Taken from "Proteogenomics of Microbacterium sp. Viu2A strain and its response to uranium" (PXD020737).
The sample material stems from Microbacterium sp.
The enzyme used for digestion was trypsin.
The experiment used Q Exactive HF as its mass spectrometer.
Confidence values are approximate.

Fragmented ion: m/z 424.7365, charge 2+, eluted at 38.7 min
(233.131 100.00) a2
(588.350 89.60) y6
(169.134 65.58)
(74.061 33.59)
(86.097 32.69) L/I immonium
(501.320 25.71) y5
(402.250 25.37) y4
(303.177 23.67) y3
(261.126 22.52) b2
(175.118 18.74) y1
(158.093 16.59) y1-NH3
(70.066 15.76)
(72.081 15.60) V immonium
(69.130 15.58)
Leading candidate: M(+15.99)LSVVGAR
Match confidence: 99%
PTMs: oxidation on M1 | Monoisotopic mass: 847.4586 Da | Precursor mass error: -0.1 ppm | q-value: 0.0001